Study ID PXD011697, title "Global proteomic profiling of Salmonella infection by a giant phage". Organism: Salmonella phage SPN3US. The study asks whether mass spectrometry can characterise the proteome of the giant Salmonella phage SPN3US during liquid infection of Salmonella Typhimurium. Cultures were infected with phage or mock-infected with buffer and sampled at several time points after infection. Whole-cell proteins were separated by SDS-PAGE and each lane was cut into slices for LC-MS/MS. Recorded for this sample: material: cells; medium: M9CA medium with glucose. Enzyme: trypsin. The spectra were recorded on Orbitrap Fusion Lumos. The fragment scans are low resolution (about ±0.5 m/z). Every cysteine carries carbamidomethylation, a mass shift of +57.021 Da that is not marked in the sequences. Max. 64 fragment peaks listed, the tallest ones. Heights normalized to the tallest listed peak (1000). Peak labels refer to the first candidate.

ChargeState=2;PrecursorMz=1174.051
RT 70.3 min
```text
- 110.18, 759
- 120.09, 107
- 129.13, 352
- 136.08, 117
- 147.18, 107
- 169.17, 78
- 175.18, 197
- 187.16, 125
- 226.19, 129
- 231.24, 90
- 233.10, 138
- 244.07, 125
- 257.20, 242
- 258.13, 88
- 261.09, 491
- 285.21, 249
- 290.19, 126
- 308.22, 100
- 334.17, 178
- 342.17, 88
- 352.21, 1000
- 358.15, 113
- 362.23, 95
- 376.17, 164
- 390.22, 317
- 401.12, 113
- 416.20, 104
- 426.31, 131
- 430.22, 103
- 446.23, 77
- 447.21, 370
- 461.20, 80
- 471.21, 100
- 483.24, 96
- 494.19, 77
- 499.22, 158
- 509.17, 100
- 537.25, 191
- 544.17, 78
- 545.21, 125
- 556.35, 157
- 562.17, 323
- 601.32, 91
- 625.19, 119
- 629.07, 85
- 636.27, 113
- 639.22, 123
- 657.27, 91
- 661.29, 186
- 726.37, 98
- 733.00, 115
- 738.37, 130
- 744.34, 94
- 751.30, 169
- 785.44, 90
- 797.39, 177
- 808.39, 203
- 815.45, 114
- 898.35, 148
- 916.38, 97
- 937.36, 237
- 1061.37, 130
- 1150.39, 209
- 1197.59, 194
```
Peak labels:
147.18 y1
261.09 y2
376.17 y3
447.21 y4
562.17 y5
661.29 y6
808.39 y7
937.36 y8
1197.59 y10
352.21 b3
499.22 b4
556.35 b5
657.27 b6
744.34 b7
815.45 b8
916.38 b9
1150.39 b11
129.13 y1-H2O
244.07 y2-NH3
358.15 y3-H2O
430.22 y4-NH3
544.17 y5-H2O
545.21 y5-NH3
334.17 b3-H2O
639.22 b6-H2O
726.37 b7-H2O
797.39 b8-H2O
898.35 b9-H2O
187.16 a2
471.21 a4
110.18 Imm-H
120.09 Imm-F
136.08 Imm-Y
Proposed peptide: TLHFGTSATYAPYEFVDADNK (very high)
Mods: none; Chemical formula: C107H151N25O35; Calculated mass: 2346.0804 Da; Intensity explained: 64%; Bonds covered: 16 of 20; Measured neutral mass: 2346.087 Da